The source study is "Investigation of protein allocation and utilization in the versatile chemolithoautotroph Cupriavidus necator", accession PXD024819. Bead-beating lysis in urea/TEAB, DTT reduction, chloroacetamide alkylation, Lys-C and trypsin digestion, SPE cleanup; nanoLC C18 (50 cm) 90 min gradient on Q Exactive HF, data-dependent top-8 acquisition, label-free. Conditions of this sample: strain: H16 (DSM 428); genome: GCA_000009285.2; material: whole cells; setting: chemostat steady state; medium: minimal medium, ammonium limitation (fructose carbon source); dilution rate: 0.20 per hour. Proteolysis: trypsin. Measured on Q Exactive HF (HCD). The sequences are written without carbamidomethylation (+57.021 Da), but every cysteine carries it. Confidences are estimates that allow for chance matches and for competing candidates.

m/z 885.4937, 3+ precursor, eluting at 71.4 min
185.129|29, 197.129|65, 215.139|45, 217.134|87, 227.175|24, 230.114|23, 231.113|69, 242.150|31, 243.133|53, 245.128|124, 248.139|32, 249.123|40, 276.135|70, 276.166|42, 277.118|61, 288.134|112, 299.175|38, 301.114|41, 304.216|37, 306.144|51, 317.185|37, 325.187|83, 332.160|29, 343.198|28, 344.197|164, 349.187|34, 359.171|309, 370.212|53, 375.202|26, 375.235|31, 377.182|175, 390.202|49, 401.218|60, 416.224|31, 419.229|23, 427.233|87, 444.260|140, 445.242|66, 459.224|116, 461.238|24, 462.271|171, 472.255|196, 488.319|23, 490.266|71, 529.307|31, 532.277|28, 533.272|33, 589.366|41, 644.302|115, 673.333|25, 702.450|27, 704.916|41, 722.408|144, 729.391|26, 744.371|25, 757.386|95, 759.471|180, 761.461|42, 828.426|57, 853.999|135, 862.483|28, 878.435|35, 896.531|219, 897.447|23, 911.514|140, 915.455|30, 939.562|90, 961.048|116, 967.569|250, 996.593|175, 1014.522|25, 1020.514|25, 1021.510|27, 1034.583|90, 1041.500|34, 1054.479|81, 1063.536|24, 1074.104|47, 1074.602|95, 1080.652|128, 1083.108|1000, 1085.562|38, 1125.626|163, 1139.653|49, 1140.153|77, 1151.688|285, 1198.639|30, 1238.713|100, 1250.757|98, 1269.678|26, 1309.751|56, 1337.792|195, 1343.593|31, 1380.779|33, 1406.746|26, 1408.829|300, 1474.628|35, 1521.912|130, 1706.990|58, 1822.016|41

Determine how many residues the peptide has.
It has 26 residues.

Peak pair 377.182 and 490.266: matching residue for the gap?
The spacing comes out at 113.084. That corresponds to leucine or isoleucine (L/I), residue mass 113.084.

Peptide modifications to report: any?
The answer is no.

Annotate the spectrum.
y2 +TR = 276.166 | y3 +V = 375.235 | y4 +L = 488.319 | y5 +T = 589.366 | y6 +L = 702.450 | y7 +G = 759.471 | y8 +H = 896.531 | y9 +A = 967.569 | y10 +I = 1080.652 | y11 +A = 1151.688 | y12 +V = 1250.757 | y13 +S = 1337.792 | y14 +A = 1408.829 | y14++ = 704.916 | y15 +I = 1521.912 | y15++ = 761.461 | y17 +GQ = 1706.990 | y17++ = 853.999 | y18 +D = 1822.016 | y18++ = 911.514 | y19++ +V = 961.048 | y20++ +F = 1034.583 | y21++ +P = 1083.108 | y22++ +L = 1139.653 | b3 +AGF = 276.135 | b4 +T = 377.182 | b5 +L = 490.266 | y21-H2O++ = 1074.104 | y21-NH3++ = 1074.602 | b4-H2O = 359.171 | b5-H2O = 472.255 | a3 = 248.139 | a4 = 349.187 | a5 = 462.271 | int(IA) = 185.129 | int(TL-H2O) = 197.129 | int(TL) = 215.139 | int(PF-CO) = 217.134 | int(FT-H2O) = 231.113 | int(QI) = 242.150 | int(PF) = 245.128 | int(FT) = 249.123 | int(GFT-H2O) = 288.134 | int(DGQ) = 301.114 | int(GFT) = 306.144 | int(PFV) = 344.197 | int(GQIA) = 370.212 | int(GFTL) = 419.229 | int(PFVD) = 459.224 | int(PFVDGQ) = 644.302 | y22++ isotope = 1140.153

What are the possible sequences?
AGFTLPFVDGQIASVAIAHGLTLVTR, probability 0.99

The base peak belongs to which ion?
The ion y21++ gives the peak at m/z 1083.108; it corresponds to the last 21 residues (PFVDGQIASVAIAHGLTLVTR), charge 2+.